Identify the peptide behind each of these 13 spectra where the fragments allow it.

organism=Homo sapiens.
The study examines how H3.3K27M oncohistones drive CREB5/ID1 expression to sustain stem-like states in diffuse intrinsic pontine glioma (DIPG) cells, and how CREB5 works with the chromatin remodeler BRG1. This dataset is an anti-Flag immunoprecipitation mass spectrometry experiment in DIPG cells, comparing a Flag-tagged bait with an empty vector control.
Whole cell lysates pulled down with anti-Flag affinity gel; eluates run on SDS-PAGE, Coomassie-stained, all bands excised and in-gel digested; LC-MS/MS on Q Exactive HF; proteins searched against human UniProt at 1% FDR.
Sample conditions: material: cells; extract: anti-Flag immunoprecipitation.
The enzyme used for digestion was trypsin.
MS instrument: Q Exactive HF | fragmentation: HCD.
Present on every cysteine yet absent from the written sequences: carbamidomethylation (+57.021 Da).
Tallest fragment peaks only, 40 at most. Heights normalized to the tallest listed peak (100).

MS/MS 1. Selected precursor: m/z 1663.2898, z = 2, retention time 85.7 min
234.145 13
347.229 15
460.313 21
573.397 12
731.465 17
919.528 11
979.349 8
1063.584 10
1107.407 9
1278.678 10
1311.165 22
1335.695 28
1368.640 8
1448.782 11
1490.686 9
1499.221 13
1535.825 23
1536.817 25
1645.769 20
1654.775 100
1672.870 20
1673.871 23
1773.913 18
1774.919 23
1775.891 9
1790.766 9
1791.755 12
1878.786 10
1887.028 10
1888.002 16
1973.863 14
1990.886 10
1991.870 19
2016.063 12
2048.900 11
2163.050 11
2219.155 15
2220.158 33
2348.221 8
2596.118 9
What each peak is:
234.15: y2
347.23: y3
460.31: y4
573.40: y5
731.47: y7
919.53: y9
1063.58: y11
1278.68: y14
1335.70: y15
1448.78: y16
1535.83: y17
1672.87: y18
1773.91: y19
2219.16: y23
979.35: b8
1107.41: b9
1790.77: b15
1990.89: b17
1654.78: precursor-NH3^2
1536.82: y17 isotope
1673.87: y18 isotope
1774.92: y19 isotope
1791.76: b15 isotope
2220.16: y23 isotope
Call: EAESCD(me)CLQGFQLTHSLGGGTGSGMGTLLISK
Reliability: doubtful, 20%
Other candidates: E(me)AESCDCLQGFQLTHSLGGGTGSGMGTLLISK - doubtful, 20%; EAE(me)SCDCLQGFQLTHSLGGGTGSGMGTLLISK - doubtful, 20%; E(me)AESCDCLQGFQLTHSLGGGTGSGMGTLLLSK - doubtful, 20%

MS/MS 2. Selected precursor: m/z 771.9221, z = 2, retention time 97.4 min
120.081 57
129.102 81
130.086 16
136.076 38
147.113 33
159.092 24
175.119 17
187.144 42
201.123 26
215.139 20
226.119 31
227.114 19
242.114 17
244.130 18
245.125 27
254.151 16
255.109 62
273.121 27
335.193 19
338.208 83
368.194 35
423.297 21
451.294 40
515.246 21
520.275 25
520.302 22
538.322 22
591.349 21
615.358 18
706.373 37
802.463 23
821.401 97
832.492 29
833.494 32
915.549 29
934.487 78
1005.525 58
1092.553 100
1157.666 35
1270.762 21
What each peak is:
147.11: y1
335.19: y3
520.28: y5
706.37: y7
821.40: y8
934.49: y9
1005.53: y10
1092.55: y11
338.21: b3
451.29: b4
538.32: b5
129.10: y1-H2O
130.09: y1-NH3
591.35: b6-H2O
423.30: a4
201.12: int. LS
Call: (pyro)-ELLLSAIDSVNATSK
Reliability: leaning, 75%

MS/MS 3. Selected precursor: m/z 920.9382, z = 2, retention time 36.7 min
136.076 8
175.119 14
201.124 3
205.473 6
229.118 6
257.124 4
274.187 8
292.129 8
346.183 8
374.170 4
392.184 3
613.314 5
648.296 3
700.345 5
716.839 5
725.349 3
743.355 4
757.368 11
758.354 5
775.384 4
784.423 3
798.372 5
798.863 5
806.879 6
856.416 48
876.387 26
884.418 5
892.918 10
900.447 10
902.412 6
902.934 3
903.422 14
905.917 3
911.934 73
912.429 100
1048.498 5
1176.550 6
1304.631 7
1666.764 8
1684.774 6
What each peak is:
175.12: y1
346.18: y3
725.35: y13^2
806.88: y14^2
856.42: y15^2
229.12: b2
392.18: b3
648.30: b5
1666.76: b15
613.31: y6-NH3
700.35: y7-NH3
757.37: y8-NH3
1048.50: y10-NH3
1176.55: y11-NH3
716.84: y13-NH3^2
798.37: y14-NH3^2
374.17: b3-H2O
758.35: b6-H2O
201.12: a2
911.93: precursor-H2O^2
912.43: precursor-NH3^2
257.12: int. QQ
292.13: int. YQ
136.08: Imm-Y
Call: EVYQQQQYGSGGR(me)GNR
Reliability: tentative, 40%

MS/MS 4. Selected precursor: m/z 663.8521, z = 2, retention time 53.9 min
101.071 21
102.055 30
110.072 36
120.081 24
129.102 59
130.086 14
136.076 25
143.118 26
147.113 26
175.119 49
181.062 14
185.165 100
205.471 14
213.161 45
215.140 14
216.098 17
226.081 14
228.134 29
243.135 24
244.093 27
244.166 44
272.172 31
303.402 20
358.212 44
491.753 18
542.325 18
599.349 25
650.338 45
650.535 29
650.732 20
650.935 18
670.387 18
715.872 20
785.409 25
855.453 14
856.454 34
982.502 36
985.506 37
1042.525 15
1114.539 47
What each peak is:
147.11: y1
244.17: y2
358.21: y3
542.33: y5
670.39: y6
785.41: y7
856.45: y8
985.51: y9
1114.54: y10
213.16: b2
129.10: y1-H2O
130.09: y1-NH3
185.17: a2
101.07: Imm-Q
102.06: Imm-E
Call: VLEEAN(deam)QAINPK
Reliability: confident, 98%

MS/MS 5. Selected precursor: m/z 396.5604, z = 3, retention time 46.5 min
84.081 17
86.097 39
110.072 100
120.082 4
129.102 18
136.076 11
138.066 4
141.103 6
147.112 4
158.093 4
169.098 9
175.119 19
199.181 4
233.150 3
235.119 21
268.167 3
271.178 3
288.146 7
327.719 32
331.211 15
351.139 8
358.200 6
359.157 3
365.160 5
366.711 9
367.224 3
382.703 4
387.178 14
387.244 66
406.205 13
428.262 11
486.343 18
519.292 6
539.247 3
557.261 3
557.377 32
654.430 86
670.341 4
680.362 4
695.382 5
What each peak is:
175.12: y1
331.21: y3
428.26: y4
271.18: y5^2
695.38: y7
158.09: y1-NH3
169.10: b2-NH3
268.17: int. IPG
84.08: Imm-K-NH3
86.10: Imm-L/I
110.07: Imm-H
Call: KGHAVGD(-h2o)IPGVR
Reliability: doubtful, 35%

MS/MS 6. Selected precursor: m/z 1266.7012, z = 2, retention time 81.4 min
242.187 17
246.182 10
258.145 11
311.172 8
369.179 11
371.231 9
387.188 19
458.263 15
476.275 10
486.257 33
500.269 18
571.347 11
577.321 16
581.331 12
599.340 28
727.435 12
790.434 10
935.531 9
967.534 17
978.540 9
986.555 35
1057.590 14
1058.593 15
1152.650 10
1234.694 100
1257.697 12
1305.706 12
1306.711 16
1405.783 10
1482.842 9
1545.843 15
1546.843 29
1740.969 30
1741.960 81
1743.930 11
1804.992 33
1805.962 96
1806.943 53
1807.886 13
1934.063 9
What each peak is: none
Call: unassigned

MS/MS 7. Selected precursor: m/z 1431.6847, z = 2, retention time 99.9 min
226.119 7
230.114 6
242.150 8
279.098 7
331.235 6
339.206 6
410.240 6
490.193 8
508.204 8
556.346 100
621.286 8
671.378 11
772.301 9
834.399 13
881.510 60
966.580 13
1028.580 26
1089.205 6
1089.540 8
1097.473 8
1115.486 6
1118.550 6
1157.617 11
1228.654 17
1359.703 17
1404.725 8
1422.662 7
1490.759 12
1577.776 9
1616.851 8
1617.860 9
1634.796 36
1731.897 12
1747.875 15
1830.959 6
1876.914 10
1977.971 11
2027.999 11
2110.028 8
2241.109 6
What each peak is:
331.24: y3
556.35: y5
671.38: y6
881.51: y8
1028.58: y9
1157.62: y10
1228.65: y11
1359.70: y12
1577.78: y14
1634.80: y15
1747.88: y16
1876.91: y17
1977.97: y18
1115.49: b11
1097.47: b11-H2O
1422.66: precursor-H2O^2
226.12: int. PQ
242.15: int. QL
339.21: int. PQL
410.24: int. PQLA
Call: AALNDDGDLTELGSMMAEFPLDPQLAK
Reliability: confident, 99%

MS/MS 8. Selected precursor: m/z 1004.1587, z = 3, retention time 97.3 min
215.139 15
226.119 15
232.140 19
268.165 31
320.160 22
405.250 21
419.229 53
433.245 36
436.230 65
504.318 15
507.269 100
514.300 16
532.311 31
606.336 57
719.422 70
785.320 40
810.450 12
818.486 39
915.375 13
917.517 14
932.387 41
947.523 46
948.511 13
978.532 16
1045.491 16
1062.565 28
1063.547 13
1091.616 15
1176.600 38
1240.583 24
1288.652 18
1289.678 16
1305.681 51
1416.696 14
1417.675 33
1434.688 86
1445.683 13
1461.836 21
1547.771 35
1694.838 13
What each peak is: none
Call: not identified

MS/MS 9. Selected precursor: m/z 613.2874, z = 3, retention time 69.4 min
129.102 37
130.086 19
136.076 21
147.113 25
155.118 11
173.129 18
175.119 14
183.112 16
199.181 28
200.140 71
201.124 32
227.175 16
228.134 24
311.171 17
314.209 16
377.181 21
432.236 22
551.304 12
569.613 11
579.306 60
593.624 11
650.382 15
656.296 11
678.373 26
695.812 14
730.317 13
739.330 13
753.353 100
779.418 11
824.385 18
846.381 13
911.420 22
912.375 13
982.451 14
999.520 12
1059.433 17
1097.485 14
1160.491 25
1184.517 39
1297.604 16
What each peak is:
147.11: y1
912.38: y8
1059.43: y9
1160.49: y10
432.24: b4
579.31: b5
678.37: b6
779.42: b7
695.81: b12^2
739.33: b13^2
846.38: b15^2
129.10: y1-H2O
130.09: y1-NH3
730.32: b13-H2O^2
650.38: a6
Call: RGFAFVTFD(-h2o)DHDSVDK
Reliability: doubtful, 30%
Other candidates: RGFAFVTFDD(-h2o)HDSVDK - doubtful, 30%; RGFAFVTFDDHD(-h2o)SVDK - doubtful, 30%
Positional isomers that this scan does not fully resolve.

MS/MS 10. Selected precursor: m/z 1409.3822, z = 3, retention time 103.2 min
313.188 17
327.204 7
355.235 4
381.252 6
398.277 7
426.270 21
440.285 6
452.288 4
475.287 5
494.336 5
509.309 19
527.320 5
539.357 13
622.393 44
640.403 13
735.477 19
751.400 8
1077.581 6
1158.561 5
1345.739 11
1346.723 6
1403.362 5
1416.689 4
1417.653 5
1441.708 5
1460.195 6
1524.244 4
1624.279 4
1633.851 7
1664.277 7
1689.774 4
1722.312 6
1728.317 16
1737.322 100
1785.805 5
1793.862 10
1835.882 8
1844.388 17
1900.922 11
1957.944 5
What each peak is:
475.29: y4
751.40: y6
1345.74: y12
1633.85: y15
1416.69: y25^2
1460.20: y26^2
1524.24: y27^2
1624.28: y29^2
1737.32: y31^2
1793.86: y32^2
1844.39: y33^2
1900.92: y34^2
313.19: b4
426.27: b5
539.36: b6
640.40: b7
1728.32: y31-H2O^2
1835.88: y33-NH3^2
622.39: b7-H2O
735.48: b8-H2O
398.28: a5
1403.36: precursor-H2O^3
355.24: int. VAAL
Call: AVAALLTIPEAEKSPLMSEFQSQISSNPELAAIFESIQK with a calcium ion in place of two protons (+37.947 Da) (unlocalised)
Reliability: tentative, 40%

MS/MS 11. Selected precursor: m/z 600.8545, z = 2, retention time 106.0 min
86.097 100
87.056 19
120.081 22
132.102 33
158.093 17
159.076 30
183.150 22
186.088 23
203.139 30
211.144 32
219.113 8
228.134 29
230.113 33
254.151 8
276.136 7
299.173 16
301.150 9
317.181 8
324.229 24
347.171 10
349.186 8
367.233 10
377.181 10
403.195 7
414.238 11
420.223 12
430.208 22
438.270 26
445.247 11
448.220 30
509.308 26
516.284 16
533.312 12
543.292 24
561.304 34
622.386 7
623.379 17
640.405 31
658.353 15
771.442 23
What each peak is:
132.10: y1
203.14: y2
317.18: y3
640.41: y6
159.08: b2
230.11: b3
377.18: b4
448.22: b5
561.30: b6
658.35: b7
771.44: b8
299.17: y3-H2O
623.38: y6-NH3
430.21: b5-H2O
543.29: b6-H2O
349.19: a4
420.22: a5
533.31: a6
158.09: int. NA-CO
183.15: int. LP-CO
186.09: int. NA
211.14: int. LP
219.11: int. AF
228.13: int. LN
276.14: int. GAF
324.23: int. LPI
347.17: int. GAFA
438.27: int. PILN
509.31: int. PILNA
86.10: Imm-L/I
87.06: Imm-N
120.08: Imm-F
Call: TGAFALPILNAL
Reliability: confident, 99%

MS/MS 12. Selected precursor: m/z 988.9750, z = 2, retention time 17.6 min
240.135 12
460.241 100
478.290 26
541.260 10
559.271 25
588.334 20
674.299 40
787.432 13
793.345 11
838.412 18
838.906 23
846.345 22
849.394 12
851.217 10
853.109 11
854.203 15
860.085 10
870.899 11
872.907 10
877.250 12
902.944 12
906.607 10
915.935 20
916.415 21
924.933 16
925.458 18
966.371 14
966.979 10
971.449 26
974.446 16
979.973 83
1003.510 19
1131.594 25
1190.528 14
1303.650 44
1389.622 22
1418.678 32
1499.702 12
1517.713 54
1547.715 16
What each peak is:
460.24: y4
588.33: y5
787.43: y7
1003.51: y9
1131.59: y10
1303.65: y12
1418.68: y13
1547.72: y14
838.41: y15^2
902.94: y16^2
559.27: b5
674.30: b6
846.35: b8
974.45: b9
1190.53: b11
1389.62: b13
1517.71: b14
915.94: b17^2
541.26: b5-H2O
1499.70: b14-H2O
979.97: precursor-H2O^2
838.91: y15^2 isotope
Call: ATEKEN(deam)GDKSEAQKPSEK
Reliability: confident, 99%

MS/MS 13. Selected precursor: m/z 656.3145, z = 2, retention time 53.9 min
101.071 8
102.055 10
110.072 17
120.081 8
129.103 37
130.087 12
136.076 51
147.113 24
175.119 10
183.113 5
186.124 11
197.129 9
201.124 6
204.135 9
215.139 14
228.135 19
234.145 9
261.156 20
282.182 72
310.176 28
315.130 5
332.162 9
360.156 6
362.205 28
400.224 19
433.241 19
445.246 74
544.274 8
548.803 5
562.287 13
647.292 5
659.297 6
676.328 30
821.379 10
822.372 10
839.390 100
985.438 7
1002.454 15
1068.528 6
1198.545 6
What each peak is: none
Call: no confident match